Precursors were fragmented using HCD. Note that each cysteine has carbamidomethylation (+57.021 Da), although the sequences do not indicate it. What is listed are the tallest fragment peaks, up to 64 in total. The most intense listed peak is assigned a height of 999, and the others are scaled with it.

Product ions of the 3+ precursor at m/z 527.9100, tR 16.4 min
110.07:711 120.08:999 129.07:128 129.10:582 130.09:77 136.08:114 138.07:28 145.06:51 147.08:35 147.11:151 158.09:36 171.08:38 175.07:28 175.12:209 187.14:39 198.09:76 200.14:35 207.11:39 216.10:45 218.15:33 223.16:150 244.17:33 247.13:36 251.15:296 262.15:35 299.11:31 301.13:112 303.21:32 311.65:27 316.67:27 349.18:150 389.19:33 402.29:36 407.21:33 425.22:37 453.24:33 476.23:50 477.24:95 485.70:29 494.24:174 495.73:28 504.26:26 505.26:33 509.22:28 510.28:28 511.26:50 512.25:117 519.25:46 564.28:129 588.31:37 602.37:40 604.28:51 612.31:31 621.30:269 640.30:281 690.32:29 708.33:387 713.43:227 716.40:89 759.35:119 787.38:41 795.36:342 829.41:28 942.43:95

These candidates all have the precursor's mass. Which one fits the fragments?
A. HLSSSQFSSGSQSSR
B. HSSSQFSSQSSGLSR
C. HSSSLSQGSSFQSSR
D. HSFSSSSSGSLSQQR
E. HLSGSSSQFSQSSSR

A, HLSSSQFSSGSQSSR. A count of matched b and y ions gives 14 for A, 2 for B, 5 for C, 1 for D and 5 for E.

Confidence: 0.90
Peak labels: 110.07 = imm. H, 120.08 = imm. F, 145.06 = int(SG), 147.08 = int(SS-CO), 158.09 = y1-NH3, 175.07 = int(SS), 175.12 = y1, 198.09 = int(SQ-H2O), 216.10 = int(SQ), 223.16 = a2, 251.15 = b2, 262.15 = y2, 311.65 = b6-H2O^2, 349.18 = y3, 407.21 = b4-H2O, 425.22 = b4, 477.24 = y4, 494.24 = b5-H2O, 512.25 = b5, 564.28 = y5, 604.28 = y6-NH3, 612.31 = a6, 621.30 = y6, 640.30 = b6, 690.32 = y7-H2O, 708.33 = y7, 787.38 = b7, 795.36 = y8, 942.43 = y9